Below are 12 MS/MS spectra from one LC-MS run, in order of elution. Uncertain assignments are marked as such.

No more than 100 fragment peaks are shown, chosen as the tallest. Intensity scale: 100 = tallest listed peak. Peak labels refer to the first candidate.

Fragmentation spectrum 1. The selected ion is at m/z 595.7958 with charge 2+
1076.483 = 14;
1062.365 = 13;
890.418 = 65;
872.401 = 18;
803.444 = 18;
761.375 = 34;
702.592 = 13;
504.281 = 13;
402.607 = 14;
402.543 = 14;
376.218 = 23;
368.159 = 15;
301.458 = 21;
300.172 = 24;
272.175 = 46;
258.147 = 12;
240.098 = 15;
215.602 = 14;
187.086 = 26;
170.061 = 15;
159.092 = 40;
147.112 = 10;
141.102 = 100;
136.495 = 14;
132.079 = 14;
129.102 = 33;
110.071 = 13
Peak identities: 129.10 is y1-18, 147.11 is y1, 159.09 is imm. W, 272.18 is a2, 300.17 is b2, 376.22 is y4, 504.28 is y5, 761.38 is y7, 872.40 is y8-18, 890.42 is y8, 1076.48 is y9
First choice: LWEEQQAASK as its M+1 isotope
Assignment confidence: confident, 99%
Alternatives: -
Bond coverage: 6 of 9 | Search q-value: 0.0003

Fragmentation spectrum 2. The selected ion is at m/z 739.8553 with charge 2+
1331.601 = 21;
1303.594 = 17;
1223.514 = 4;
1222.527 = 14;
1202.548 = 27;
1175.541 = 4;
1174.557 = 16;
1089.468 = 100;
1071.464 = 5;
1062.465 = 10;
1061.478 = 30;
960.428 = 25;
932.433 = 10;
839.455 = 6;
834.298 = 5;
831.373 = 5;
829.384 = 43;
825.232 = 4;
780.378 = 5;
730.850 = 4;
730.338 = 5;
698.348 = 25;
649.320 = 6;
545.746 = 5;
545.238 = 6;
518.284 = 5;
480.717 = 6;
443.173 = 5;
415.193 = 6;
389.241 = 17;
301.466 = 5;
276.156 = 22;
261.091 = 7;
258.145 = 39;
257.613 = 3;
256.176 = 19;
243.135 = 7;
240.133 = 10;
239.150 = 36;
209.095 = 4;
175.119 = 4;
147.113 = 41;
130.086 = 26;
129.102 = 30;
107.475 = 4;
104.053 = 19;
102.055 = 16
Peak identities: 102.06 is imm. E, 104.05 is imm. M, 129.10 is y1-18, 130.09 is y1-17, 147.11 is y1, 239.15 is b2-17, 243.14 is int EL, 256.18 is b2, 258.15 is y2-18, 261.09 is int EM, 276.16 is y2, 389.24 is y3, 415.19 is b7^2+, 443.17 is int PSEE, 480.72 is b8^2+, 518.28 is y4, 545.24 is b9^2+, 649.32 is y5, 698.35 is b6, 730.34 is parent-18^2+, 730.85 is parent-17^2+, 829.38 is b7, 932.43 is a8, 960.43 is b8, 1061.48 is a9, 1071.46 is b9-18, 1089.47 is b9, 1174.56 is a10, 1202.55 is b10, 1222.53 is y10, 1303.59 is a11, 1331.60 is b11
First choice: VRPSEEMMELEK as its M+1 isotope
Assignment confidence: confident, 99%
Alternatives: -
Bond coverage: 7 of 11 | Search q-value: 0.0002

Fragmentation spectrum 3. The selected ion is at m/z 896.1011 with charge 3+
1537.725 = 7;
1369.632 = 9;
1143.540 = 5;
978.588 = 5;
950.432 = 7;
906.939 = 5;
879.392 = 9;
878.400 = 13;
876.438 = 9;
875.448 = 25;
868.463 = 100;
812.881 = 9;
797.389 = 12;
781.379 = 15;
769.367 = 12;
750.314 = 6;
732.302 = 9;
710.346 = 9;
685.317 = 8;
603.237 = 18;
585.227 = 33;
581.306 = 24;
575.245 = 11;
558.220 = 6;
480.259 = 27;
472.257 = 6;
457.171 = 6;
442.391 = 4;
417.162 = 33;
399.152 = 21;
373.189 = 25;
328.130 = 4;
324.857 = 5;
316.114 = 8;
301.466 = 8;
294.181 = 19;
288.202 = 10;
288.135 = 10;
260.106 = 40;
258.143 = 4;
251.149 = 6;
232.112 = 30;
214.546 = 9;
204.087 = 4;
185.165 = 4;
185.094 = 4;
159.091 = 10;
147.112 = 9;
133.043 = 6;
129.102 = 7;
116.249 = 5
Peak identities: 129.10 is y1-18, 133.04 is a1, 147.11 is y1, 232.11 is a2, 258.14 is y2-17, 260.11 is b2, 373.19 is b3, 472.26 is b4, 685.32 is y12^2+, 769.37 is y14^2+, 812.88 is y15^2+, 875.45 is y8, 950.43 is y18^2+, 1143.54 is y10, 1369.63 is y12, 1537.73 is y14
First choice: C[+57.0215]VLVSNLSSTSPAPEMHPSSSELQK as its M+1 isotope
Assignment confidence: probable, 90%
Alternatives: -
Bond coverage: 10 of 24 | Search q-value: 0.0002

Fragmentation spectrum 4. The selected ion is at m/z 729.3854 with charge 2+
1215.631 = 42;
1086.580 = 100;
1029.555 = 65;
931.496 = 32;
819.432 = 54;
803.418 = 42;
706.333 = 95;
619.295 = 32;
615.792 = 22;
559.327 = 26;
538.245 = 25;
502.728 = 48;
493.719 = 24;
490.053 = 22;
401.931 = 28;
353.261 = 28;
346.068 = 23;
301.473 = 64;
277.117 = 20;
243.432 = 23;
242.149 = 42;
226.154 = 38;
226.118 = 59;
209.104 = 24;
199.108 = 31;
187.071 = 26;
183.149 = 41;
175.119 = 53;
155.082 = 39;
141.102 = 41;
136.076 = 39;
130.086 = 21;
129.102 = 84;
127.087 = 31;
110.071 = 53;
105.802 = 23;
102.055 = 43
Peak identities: 102.06 is imm. E, 175.12 is y1, 242.15 is b3, 619.30 is y5, 706.33 is y6, 819.43 is y7, 1029.56 is y9, 1086.58 is y10, 1215.63 is y11
First choice: AGIEGPLLSSEVER as its M+1 isotope
Assignment confidence: confident, 99%
Alternatives: -
Bond coverage: 7 of 13 | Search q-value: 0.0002

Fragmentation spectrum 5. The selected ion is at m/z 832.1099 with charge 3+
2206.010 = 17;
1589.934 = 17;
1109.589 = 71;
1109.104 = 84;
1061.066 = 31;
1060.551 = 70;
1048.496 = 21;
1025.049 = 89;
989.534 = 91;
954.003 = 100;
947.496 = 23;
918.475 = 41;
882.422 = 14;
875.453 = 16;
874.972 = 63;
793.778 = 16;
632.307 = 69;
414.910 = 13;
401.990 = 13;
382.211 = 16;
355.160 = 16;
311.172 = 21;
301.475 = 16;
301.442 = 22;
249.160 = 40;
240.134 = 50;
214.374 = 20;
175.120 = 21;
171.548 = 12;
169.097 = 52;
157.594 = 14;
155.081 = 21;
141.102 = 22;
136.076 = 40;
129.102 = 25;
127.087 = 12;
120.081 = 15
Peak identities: 127.09 is int GP-28, 136.08 is imm. Y, 141.10 is int PA-28, 155.08 is int GP, 169.10 is int PA, 175.12 is y1, 240.13 is int PAA, 249.16 is a2, 311.17 is int PAAA, 382.21 is int PAAAA, 874.97 is y17^2+, 918.48 is y18^2+, 947.50 is y9-17, 954.00 is y19^2+, 989.53 is y20^2+, 1025.05 is y21^2+, 1060.55 is y22^2+, 1109.10 is y23^2+
First choice: LYPAAAASGQLTSNALPVGPGPERR as its M+1 isotope
Assignment confidence: probable, 90%
Alternatives: -
Bond coverage: 8 of 24 | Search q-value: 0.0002

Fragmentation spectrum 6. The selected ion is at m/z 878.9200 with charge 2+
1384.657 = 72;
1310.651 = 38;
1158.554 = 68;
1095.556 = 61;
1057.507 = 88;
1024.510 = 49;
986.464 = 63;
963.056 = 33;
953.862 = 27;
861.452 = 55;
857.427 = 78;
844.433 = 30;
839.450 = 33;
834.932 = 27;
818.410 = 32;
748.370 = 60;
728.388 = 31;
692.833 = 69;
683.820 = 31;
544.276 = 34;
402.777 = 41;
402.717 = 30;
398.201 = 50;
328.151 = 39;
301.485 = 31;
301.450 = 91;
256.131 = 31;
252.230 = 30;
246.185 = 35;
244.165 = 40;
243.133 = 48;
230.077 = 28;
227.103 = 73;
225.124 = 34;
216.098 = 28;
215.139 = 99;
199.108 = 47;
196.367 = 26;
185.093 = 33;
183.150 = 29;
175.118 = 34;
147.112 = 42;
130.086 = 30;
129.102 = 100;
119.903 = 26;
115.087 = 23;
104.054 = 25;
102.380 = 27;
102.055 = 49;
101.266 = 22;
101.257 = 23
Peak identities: 102.06 is a1, 129.10 is y1-18, 130.09 is y1-17, 147.11 is y1, 199.11 is int EP-28, 215.14 is a2, 225.12 is b2-18, 227.10 is int EP, 243.13 is b2, 244.17 is y2, 328.15 is int PET, 398.20 is y4-17, 544.28 is y5, 683.82 is y13-18^2+, 692.83 is y13^2+, 728.39 is y7, 857.43 is y8, 986.46 is y9, 1057.51 is y10, 1158.55 is y11, 1384.66 is y13
First choice: ELEPETAEEALENGPK as its M+1 isotope
Assignment confidence: confident, 99%
Alternatives: -
Bond coverage: 10 of 15 | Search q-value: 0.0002

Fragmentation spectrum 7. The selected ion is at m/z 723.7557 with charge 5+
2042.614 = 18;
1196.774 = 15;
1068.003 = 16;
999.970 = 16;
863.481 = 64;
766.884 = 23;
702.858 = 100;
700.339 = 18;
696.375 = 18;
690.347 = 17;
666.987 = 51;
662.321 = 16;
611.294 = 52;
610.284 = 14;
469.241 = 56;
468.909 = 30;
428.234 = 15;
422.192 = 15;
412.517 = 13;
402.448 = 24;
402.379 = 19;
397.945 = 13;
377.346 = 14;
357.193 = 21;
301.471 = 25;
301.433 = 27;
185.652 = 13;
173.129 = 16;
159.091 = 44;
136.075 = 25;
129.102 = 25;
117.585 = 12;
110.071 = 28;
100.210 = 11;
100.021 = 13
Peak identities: 110.07 is imm. H, 136.08 is imm. Y, 159.09 is imm. W, 357.19 is b3, 428.23 is b4, 468.91 is y13^3+, 469.24 is y13^3+ M+1, 702.86 is y13^2+, 766.88 is y15^2+, 863.48 is y8
First choice: LGWAMTSADLNQDGHGDLVVGAPGYSHPGHIQVGR as its M+2 isotope
Assignment confidence: possible, 55%
Alternatives: -

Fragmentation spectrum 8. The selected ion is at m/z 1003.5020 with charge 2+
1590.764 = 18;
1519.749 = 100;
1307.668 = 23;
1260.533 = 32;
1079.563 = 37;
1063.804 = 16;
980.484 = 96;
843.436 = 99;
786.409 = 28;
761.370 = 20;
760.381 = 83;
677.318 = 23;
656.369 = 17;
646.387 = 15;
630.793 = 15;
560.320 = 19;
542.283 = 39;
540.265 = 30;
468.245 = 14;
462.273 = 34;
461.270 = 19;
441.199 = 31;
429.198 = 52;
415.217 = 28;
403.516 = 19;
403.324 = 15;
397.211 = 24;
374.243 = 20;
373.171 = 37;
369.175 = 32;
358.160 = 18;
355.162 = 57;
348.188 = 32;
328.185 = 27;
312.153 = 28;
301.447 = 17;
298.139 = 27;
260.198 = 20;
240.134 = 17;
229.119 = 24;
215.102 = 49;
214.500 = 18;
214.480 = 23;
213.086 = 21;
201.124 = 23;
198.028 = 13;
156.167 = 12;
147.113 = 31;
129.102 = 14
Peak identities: 129.10 is y1-18, 147.11 is y1, 201.12 is int IS, 213.09 is int PD, 215.10 is b2, 229.12 is int DI, 260.20 is y2, 312.15 is int PDV, 328.19 is b3, 374.24 is y3, 397.21 is b4-18, 415.22 is b4, 441.20 is int PDVE, 468.25 is b5-18, 540.27 is int PDVEV, 560.32 is y4, 760.38 is y13^2+, 786.41 is y6, 843.44 is y7, 980.48 is y8, 1079.56 is y9, 1307.67 is y11, 1519.75 is y13, 1590.76 is y14
First choice: VDISAPDVEVHGPEWNLK as its M+1 isotope
Assignment confidence: confident, 99%
Alternatives: -
Bond coverage: 13 of 17 | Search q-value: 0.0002

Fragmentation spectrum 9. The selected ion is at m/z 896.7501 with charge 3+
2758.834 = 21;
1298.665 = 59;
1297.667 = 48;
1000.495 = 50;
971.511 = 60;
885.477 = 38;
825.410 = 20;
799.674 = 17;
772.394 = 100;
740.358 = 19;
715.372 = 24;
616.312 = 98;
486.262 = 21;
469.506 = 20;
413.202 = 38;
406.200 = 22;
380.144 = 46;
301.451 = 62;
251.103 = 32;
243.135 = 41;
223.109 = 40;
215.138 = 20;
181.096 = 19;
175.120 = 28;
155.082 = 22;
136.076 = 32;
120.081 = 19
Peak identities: 136.08 is imm. Y, 175.12 is y1, 215.14 is a2, 223.11 is int YS-28, 243.14 is b2, 251.10 is int YS, 406.20 is b3, 413.20 is int PTVD, 616.31 is y5, 715.37 is y6, 772.39 is y7, 885.48 is y8, 1000.50 is y9, 1297.67 is y12, 1298.67 is y12 M+1
First choice: IEYYSDSEDSSIPTVDLGVPNTER as its M+2 isotope
Assignment confidence: probable, 90%
Alternatives: -
Bond coverage: 9 of 23 | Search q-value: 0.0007

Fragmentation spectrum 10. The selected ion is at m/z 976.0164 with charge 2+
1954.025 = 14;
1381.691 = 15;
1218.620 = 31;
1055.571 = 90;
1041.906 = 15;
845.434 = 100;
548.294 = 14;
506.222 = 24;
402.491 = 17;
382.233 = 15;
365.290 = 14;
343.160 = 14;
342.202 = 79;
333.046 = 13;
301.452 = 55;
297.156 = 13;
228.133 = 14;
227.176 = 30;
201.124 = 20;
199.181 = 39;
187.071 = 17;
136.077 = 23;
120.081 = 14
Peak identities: 136.08 is imm. Y, 199.18 is a2, 201.12 is int SL, 227.18 is b2, 228.13 is int IN, 342.20 is b3, 343.16 is int DIN, 506.22 is int DINY, 548.29 is y5, 845.43 is y8, 1055.57 is y10, 1218.62 is y11, 1381.69 is y12
First choice: IIDINYYPIPEASLSNK as its M+1 isotope
Assignment confidence: probable, 90%
Alternatives: -
Bond coverage: 7 of 16 | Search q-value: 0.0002

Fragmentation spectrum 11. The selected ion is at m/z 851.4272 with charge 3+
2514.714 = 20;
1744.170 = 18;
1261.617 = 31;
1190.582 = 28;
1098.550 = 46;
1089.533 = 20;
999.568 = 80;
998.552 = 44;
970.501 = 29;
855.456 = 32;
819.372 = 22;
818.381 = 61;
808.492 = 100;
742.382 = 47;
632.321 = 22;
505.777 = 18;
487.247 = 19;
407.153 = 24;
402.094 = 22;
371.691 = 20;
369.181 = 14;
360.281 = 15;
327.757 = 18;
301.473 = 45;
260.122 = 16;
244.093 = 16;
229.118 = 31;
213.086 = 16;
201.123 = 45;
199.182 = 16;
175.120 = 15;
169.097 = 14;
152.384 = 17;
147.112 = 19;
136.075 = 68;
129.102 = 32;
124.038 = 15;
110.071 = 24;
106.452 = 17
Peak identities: 129.10 is y1-18, 136.08 is imm. Y, 147.11 is y1, 201.12 is y2-17, 229.12 is int ID, 244.09 is int DQ, 260.12 is int TGT, 371.69 is b7^2+, 407.15 is int DQY, 632.32 is y6, 742.38 is b7, 818.38 is y8, 855.46 is b8, 970.50 is b9, 1089.53 is y11, 1098.55 is b10, 1190.58 is y12, 1261.62 is b11
First choice: RAEISNAIDQYVTGTIGEGEDLAK as its M+2 isotope
Assignment confidence: probable, 90%
Alternatives: -
Bond coverage: 10 of 23 | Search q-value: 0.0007

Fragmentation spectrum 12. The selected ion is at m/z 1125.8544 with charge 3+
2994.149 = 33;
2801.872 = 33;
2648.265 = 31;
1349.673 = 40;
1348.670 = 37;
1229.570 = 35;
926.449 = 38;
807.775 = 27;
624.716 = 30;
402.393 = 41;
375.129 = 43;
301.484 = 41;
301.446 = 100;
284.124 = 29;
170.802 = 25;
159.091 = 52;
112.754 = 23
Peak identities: 375.13 is b3, 926.45 is y8, 1348.67 is y12, 1349.67 is y12 M+1
First choice: MENFC[+57.0215]NSGSTDTSPVINAVTHALTSTTPYTR as its M+3 isotope
Assignment confidence: possible, 50%
Alternatives: MENFC[+57.0215]NSGSTDTSPVIN[+0.9840]AVTHALTSTTPYTR as its M+2 isotope, unlikely, 5%; MENFC[+57.0215]N[+0.9840]SGSTDTSPVINAVTHALTSTTPYTR as its M+2 isotope, unlikely, 5%

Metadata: In terms of species, the sample is from Sus scrofa domesticus. Proteins were digested with trypsin. Acquisition details: instrument Q Exactive HF, fragmentation HCD.